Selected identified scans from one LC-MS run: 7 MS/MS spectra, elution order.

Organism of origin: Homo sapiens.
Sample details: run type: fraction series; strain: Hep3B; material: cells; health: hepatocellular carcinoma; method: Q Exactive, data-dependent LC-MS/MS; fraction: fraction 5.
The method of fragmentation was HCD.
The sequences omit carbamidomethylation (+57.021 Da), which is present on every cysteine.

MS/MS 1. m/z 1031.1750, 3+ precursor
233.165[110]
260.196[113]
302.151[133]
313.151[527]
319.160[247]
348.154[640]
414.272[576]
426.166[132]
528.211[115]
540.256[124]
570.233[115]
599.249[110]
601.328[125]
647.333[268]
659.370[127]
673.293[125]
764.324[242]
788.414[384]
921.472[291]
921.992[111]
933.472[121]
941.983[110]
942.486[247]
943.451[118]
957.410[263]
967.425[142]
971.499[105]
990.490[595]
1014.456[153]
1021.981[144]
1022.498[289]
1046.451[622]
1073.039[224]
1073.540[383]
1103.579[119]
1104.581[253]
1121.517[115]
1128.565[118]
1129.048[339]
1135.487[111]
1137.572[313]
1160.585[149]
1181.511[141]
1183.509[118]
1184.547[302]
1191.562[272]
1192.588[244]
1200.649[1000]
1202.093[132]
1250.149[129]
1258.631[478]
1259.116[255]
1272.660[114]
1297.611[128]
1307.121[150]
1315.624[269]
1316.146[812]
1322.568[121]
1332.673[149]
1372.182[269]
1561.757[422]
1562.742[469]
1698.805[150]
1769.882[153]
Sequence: EAFLNNQEYVLAHTEMPTTLEGAEAAIK with an M+1 precursor 85%
Chemical formula: C136H212N34O46S | Calculated monoisotopic mass: 3089.5016 Da | Cleavages seen: 14 of 27
Explained peaks:
233.165[110] = ?
260.196[113] = y2
302.151[133] = ?
313.151[527] = ?
319.160[247] = ?
348.154[640] = b3
414.272[576] = ?
426.166[132] = ?
528.211[115] = ?
540.256[124] = ?
570.233[115] = ?
599.249[110] = ?
601.328[125] = ?
647.333[268] = ?
659.370[127] = y7
673.293[125] = ?
764.324[242] = ?
788.414[384] = y8
921.472[291] = ?
921.992[111] = ?
933.472[121] = y18-NH3 2+
941.983[110] = y18 2+
942.486[247] = y18 2+ M+1
943.451[118] = ?
957.410[263] = ?
967.425[142] = ?
971.499[105] = ?
990.490[595] = ?
1014.456[153] = ?
1021.981[144] = ?
1022.498[289] = ?
1046.451[622] = ?
1073.039[224] = y20 2+
1073.540[383] = y20 2+ M+1
1103.579[119] = y11
1104.581[253] = y11 M+1
1121.517[115] = ?
1128.565[118] = y21-H2O 2+
1129.048[339] = y21-NH3 2+
1135.487[111] = ?
1137.572[313] = y21 2+
1160.585[149] = ?
1181.511[141] = ?
1183.509[118] = ?
1184.547[302] = ?
1191.562[272] = ?
1192.588[244] = y22-H2O 2+
1200.649[1000] = y12
1202.093[132] = ?
1250.149[129] = ?
1258.631[478] = y23 2+
1259.116[255] = ?
1272.660[114] = ?
1297.611[128] = ?
1307.121[150] = y24-NH3 2+
1315.624[269] = y24 2+
1316.146[812] = ?
1322.568[121] = ?
1332.673[149] = ?
1372.182[269] = y25 2+
1561.757[422] = y15
1562.742[469] = ?
1698.805[150] = y16
1769.882[153] = y17

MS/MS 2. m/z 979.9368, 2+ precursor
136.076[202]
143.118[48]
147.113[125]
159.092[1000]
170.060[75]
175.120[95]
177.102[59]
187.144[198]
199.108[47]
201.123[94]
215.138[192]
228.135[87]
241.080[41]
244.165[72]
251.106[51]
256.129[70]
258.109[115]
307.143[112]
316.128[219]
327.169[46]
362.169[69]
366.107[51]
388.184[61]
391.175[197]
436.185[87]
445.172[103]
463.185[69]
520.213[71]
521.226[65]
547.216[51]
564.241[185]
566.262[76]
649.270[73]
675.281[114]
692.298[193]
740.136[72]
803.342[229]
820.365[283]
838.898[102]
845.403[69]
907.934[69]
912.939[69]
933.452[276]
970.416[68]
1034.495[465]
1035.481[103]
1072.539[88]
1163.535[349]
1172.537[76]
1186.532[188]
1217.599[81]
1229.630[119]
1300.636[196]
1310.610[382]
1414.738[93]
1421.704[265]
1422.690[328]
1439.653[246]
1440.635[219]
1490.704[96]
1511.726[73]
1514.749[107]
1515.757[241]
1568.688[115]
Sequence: GFWEEFETLQQQECK 99%
Chemical formula: C87H123N21O29S | Calculated monoisotopic mass: 1957.8516 Da | Cleavages seen: 12 of 14
Explained peaks:
136.076[202] = ?
143.118[48] = ?
147.113[125] = y1
159.092[1000] = W immonium
170.060[75] = ?
175.120[95] = ?
177.102[59] = a2
187.144[198] = int. TL-CO
199.108[47] = ?
201.123[94] = ?
215.138[192] = int. TL
228.135[87] = ?
241.080[41] = ?
244.165[72] = ?
251.106[51] = ?
256.129[70] = ?
258.109[115] = int. QE
307.143[112] = y2
316.128[219] = int. WE
327.169[46] = ?
362.169[69] = ?
366.107[51] = ?
388.184[61] = ?
391.175[197] = b3
436.185[87] = y3
445.172[103] = int. WEE
463.185[69] = ?
520.213[71] = b4
521.226[65] = ?
547.216[51] = y4-NH3
564.241[185] = y4
566.262[76] = ?
649.270[73] = b5
675.281[114] = y5-NH3
692.298[193] = y5
740.136[72] = ?
803.342[229] = y6-NH3
820.365[283] = y6
838.898[102] = ?
845.403[69] = ?
907.934[69] = ?
912.939[69] = ?
933.452[276] = y7
970.416[68] = ?
1034.495[465] = y8
1035.481[103] = ?
1072.539[88] = ?
1163.535[349] = y9
1172.537[76] = ?
1186.532[188] = ?
1217.599[81] = ?
1229.630[119] = ?
1300.636[196] = ?
1310.610[382] = y10
1414.738[93] = ?
1421.704[265] = ?
1422.690[328] = ?
1439.653[246] = y11
1440.635[219] = ?
1490.704[96] = ?
1511.726[73] = ?
1514.749[107] = ?
1515.757[241] = ?
1568.688[115] = y12

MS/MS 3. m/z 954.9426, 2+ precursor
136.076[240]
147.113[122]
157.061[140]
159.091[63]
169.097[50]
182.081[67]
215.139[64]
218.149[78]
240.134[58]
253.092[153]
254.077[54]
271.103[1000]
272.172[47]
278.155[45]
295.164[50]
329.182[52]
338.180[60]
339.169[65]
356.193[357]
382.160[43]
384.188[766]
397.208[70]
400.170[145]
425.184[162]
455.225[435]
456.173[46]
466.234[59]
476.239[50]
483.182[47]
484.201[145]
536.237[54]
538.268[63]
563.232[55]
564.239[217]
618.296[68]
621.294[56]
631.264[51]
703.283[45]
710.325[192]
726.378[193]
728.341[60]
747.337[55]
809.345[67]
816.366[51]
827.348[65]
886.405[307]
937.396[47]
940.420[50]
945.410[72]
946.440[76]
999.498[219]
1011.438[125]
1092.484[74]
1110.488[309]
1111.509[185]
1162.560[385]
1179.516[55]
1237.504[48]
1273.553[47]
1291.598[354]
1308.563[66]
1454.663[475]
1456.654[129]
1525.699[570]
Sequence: (+42.01)-QNVAYEYLCHLEEAK 99%
Chemical formula: C84H125N21O28S | Calculated monoisotopic mass: 1907.8724 Da | Cleavages seen: 10 of 14
Explained peaks:
136.076[240] = Y immonium
147.113[122] = y1
157.061[140] = ?
159.091[63] = ?
169.097[50] = ?
182.081[67] = ?
215.139[64] = ?
218.149[78] = y2
240.134[58] = ?
253.092[153] = ?
254.077[54] = ?
271.103[1000] = ?
272.172[47] = ?
278.155[45] = ?
295.164[50] = ?
329.182[52] = y3-H2O
338.180[60] = ?
339.169[65] = ?
356.193[357] = a3
382.160[43] = ?
384.188[766] = b3
397.208[70] = ?
400.170[145] = ?
425.184[162] = ?
455.225[435] = b4
456.173[46] = ?
466.234[59] = ?
476.239[50] = y4
483.182[47] = ?
484.201[145] = ?
536.237[54] = ?
538.268[63] = ?
563.232[55] = ?
564.239[217] = ?
618.296[68] = b5
621.294[56] = ?
631.264[51] = ?
703.283[45] = ?
710.325[192] = ?
726.378[193] = y6
728.341[60] = ?
747.337[55] = b6
809.345[67] = ?
816.366[51] = ?
827.348[65] = ?
886.405[307] = y7
937.396[47] = ?
940.420[50] = ?
945.410[72] = ?
946.440[76] = precursor-NH3 2+
999.498[219] = y8
1011.438[125] = ?
1092.484[74] = ?
1110.488[309] = ?
1111.509[185] = ?
1162.560[385] = y9
1179.516[55] = ?
1237.504[48] = ?
1273.553[47] = ?
1291.598[354] = y10
1308.563[66] = ?
1454.663[475] = y11
1456.654[129] = ?
1525.699[570] = y12

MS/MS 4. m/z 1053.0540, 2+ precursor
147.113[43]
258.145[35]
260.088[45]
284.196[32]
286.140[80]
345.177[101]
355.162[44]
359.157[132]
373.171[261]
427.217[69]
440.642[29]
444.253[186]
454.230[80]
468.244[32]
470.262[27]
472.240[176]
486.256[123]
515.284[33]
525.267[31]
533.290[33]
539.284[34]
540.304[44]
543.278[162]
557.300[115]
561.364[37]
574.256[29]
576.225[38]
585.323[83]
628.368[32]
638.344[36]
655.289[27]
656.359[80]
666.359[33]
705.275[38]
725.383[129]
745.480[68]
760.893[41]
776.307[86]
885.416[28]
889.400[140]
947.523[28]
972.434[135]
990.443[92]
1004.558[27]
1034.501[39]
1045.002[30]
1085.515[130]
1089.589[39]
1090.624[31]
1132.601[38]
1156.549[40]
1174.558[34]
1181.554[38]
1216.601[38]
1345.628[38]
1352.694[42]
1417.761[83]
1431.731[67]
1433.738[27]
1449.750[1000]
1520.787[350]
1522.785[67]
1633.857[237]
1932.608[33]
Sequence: VSDGIIAPGYEEEALTILSK 90%
Chemical formula: C94H153N21O33 | Calculated monoisotopic mass: 2104.0940 Da | Cleavages seen: 9 of 19
Explained peaks:
147.113[43] = y1
258.145[35] = ?
260.088[45] = int. SDG
284.196[32] = int. GII
286.140[80] = int. DGI
345.177[101] = ?
355.162[44] = ?
359.157[132] = b4
373.171[261] = int. SDGI
427.217[69] = ?
440.642[29] = ?
444.253[186] = ?
454.230[80] = b5-H2O
468.244[32] = ?
470.262[27] = ?
472.240[176] = b5
486.256[123] = ?
515.284[33] = ?
525.267[31] = ?
533.290[33] = ?
539.284[34] = ?
540.304[44] = ?
543.278[162] = ?
557.300[115] = ?
561.364[37] = y5
574.256[29] = ?
576.225[38] = ?
585.323[83] = b6
628.368[32] = a7
638.344[36] = b7-H2O
655.289[27] = ?
656.359[80] = b7
666.359[33] = ?
705.275[38] = int. PGYEEE
725.383[129] = y13 2+
745.480[68] = y7
760.893[41] = y14 2+
776.307[86] = ?
885.416[28] = ?
889.400[140] = ?
947.523[28] = ?
972.434[135] = ?
990.443[92] = ?
1004.558[27] = ?
1034.501[39] = ?
1045.002[30] = ?
1085.515[130] = ?
1089.589[39] = ?
1090.624[31] = ?
1132.601[38] = y10
1156.549[40] = ?
1174.558[34] = ?
1181.554[38] = ?
1216.601[38] = ?
1345.628[38] = ?
1352.694[42] = y12
1417.761[83] = ?
1431.731[67] = y13-H2O
1433.738[27] = ?
1449.750[1000] = y13
1520.787[350] = y14
1522.785[67] = ?
1633.857[237] = y15
1932.608[33] = ?

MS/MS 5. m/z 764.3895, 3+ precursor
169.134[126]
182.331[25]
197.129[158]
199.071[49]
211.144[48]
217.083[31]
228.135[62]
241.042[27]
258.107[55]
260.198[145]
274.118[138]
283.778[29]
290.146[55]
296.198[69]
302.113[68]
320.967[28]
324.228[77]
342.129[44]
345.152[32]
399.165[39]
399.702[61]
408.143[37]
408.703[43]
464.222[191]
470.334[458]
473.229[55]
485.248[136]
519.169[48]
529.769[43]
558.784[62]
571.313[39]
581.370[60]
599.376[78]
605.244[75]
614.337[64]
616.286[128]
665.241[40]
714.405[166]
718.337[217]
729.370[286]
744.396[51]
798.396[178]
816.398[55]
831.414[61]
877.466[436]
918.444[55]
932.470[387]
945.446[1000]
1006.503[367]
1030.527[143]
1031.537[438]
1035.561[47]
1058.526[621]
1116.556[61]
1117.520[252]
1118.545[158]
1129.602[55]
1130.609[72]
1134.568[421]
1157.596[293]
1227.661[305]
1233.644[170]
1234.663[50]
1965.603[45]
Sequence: RNVDMLSELVQEYDEPILK 99%
Chemical formula: C100H163N25O34S | Calculated monoisotopic mass: 2290.1515 Da | Cleavages seen: 13 of 18
Explained peaks:
169.134[126] = ?
182.331[25] = ?
197.129[158] = ?
199.071[49] = int. SE-H2O
211.144[48] = int. PI
217.083[31] = int. SE
228.135[62] = int. VQ
241.042[27] = ?
258.107[55] = int. QE
260.198[145] = y2
274.118[138] = ?
283.778[29] = ?
290.146[55] = ?
296.198[69] = ?
302.113[68] = ?
320.967[28] = ?
324.228[77] = int. PIL
342.129[44] = int. DEP
345.152[32] = ?
399.165[39] = ?
399.702[61] = b7-H2O 2+
408.143[37] = int. EYD
408.703[43] = b7 2+
464.222[191] = b8-H2O 2+
470.334[458] = y4
473.229[55] = b8 2+
485.248[136] = b4
519.169[48] = ?
529.769[43] = b9 2+
558.784[62] = y9-H2O 2+
571.313[39] = ?
581.370[60] = y5-H2O
599.376[78] = y5
605.244[75] = ?
614.337[64] = ?
616.286[128] = b5
665.241[40] = ?
714.405[166] = y6
718.337[217] = ?
729.370[286] = b6
744.396[51] = ?
798.396[178] = b7-H2O
816.398[55] = b7
831.414[61] = ?
877.466[436] = y7
918.444[55] = ?
932.470[387] = ?
945.446[1000] = b8
1006.503[367] = y8
1030.527[143] = ?
1031.537[438] = ?
1035.561[47] = ?
1058.526[621] = b9
1116.556[61] = y9-H2O
1117.520[252] = ?
1118.545[158] = ?
1129.602[55] = a10
1130.609[72] = a10 M+1
1134.568[421] = y9
1157.596[293] = b10
1227.661[305] = ?
1233.644[170] = y10
1234.663[50] = ?
1965.603[45] = ?

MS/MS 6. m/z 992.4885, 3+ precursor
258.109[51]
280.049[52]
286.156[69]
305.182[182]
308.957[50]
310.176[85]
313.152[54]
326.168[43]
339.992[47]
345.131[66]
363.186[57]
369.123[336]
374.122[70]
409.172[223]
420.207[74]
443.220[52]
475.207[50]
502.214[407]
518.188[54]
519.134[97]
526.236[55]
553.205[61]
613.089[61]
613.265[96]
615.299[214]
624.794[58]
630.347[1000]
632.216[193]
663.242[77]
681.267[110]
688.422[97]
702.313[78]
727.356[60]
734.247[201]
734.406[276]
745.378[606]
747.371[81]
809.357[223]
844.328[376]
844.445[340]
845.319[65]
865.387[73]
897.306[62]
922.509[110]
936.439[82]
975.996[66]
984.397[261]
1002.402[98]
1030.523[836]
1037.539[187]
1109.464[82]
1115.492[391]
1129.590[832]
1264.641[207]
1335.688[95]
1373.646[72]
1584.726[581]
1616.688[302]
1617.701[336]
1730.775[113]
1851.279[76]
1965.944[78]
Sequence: QPCPSQYSAIKEEDLVVWVDPLDGTK with an M+1 precursor 85%
Chemical formula: C132H204N32O44S | Calculated monoisotopic mass: 2973.4430 Da | Cleavages seen: 7 of 25
Explained peaks:
258.109[51] = ?
280.049[52] = ?
286.156[69] = int. VW
305.182[182] = y3
308.957[50] = ?
310.176[85] = ?
313.152[54] = int. PSQ
326.168[43] = ?
339.992[47] = ?
345.131[66] = ?
363.186[57] = ?
369.123[336] = b3-NH3
374.122[70] = int. EED
409.172[223] = ?
420.207[74] = y4
443.220[52] = ?
475.207[50] = ?
502.214[407] = int. KEED
518.188[54] = ?
519.134[97] = ?
526.236[55] = ?
553.205[61] = b5-NH3
613.089[61] = ?
613.265[96] = ?
615.299[214] = ?
624.794[58] = ?
630.347[1000] = y6
632.216[193] = ?
663.242[77] = ?
681.267[110] = b6-NH3
688.422[97] = ?
702.313[78] = ?
727.356[60] = y7-H2O
734.247[201] = ?
734.406[276] = ?
745.378[606] = y7
747.371[81] = ?
809.357[223] = ?
844.328[376] = b7-NH3
844.445[340] = y8
845.319[65] = ?
865.387[73] = b15-NH3 2+
897.306[62] = ?
922.509[110] = ?
936.439[82] = ?
975.996[66] = ?
984.397[261] = ?
1002.402[98] = b9-NH3
1030.523[836] = y9
1037.539[187] = ?
1109.464[82] = ?
1115.492[391] = b10-NH3
1129.590[832] = y10
1264.641[207] = ?
1335.688[95] = ?
1373.646[72] = ?
1584.726[581] = ?
1616.688[302] = b14-NH3
1617.701[336] = b14-NH3 M+1
1730.775[113] = ?
1851.279[76] = ?
1965.944[78] = ?

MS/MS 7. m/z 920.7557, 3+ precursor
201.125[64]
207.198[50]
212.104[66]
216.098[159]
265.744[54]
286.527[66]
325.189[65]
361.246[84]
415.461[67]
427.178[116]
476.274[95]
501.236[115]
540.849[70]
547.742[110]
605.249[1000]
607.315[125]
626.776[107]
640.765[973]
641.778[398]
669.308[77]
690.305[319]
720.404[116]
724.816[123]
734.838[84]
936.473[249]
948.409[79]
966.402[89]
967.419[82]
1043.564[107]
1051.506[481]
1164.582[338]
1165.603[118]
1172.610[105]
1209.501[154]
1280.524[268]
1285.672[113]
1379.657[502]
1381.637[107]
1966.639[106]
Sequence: (+42.01)-QYSHHSSVQDAVSQLDSELMDITK 90%
Chemical formula: C116H182N32O44S | Calculated monoisotopic mass: 2759.2708 Da | Cleavages seen: 10 of 23
Explained peaks:
201.125[64] = ?
207.198[50] = ?
212.104[66] = ?
216.098[159] = ?
265.744[54] = ?
286.527[66] = ?
325.189[65] = ?
361.246[84] = y3
415.461[67] = ?
427.178[116] = ?
476.274[95] = y4
501.236[115] = ?
540.849[70] = ?
547.742[110] = ?
605.249[1000] = ?
607.315[125] = y5
626.776[107] = ?
640.765[973] = ?
641.778[398] = b11 2+
669.308[77] = ?
690.305[319] = ?
720.404[116] = y6
724.816[123] = ?
734.838[84] = b13 2+
936.473[249] = y8
948.409[79] = ?
966.402[89] = ?
967.419[82] = ?
1043.564[107] = ?
1051.506[481] = y9
1164.582[338] = y10
1165.603[118] = ?
1172.610[105] = ?
1209.501[154] = ?
1280.524[268] = ?
1285.672[113] = ?
1379.657[502] = y12
1381.637[107] = b12
1966.639[106] = ?